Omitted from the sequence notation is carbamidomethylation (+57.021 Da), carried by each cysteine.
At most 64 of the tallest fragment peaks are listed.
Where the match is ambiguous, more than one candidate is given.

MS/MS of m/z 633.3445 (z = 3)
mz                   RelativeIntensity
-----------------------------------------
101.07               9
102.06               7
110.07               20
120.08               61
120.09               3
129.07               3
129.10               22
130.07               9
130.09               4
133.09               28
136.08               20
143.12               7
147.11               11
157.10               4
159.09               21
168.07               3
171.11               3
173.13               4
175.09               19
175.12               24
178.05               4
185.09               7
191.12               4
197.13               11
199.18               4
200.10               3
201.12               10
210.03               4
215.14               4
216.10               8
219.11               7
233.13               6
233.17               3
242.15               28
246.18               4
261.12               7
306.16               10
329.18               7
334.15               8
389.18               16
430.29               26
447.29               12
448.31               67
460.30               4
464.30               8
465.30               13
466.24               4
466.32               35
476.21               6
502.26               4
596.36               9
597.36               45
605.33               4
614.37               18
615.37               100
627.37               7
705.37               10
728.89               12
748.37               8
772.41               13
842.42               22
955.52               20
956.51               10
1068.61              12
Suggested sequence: AGLLSPYQILHECLKR
Confidence in the match: 0.90
PTMs: only the fixed ones | Elemental formula: C85H140N24O23S | Calculated mass: 1897.0244 Da | Error: -6.7 ppm | Intensity explained: 25% | Cleavages seen: 9 of 15 | Residues the ladder does not order: A1-G2, P6-Q8, E12-K15
Fragment matches: a2 101.07 | imm. E 102.06 | imm. H 110.07 | b2 129.07 | imm. Y 136.08 | y1 175.12 | b3 242.15 | int(PYQ) 389.18 | int(SPYQ) 476.21 | int(PYQI) 502.26 | y5 705.37 | y11²⁺ 728.89 | y12²⁺ 772.41 | y6 842.42 | y7 955.52 | y8 1068.61

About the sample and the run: organism=Homo sapiens. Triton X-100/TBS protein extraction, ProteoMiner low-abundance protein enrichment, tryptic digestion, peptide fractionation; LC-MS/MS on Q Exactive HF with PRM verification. Sample conditions: material: colon tissue; method: LC-MS/MS, Q Exactive HF. Protein digestion was performed with trypsin. Fragmentation type: HCD.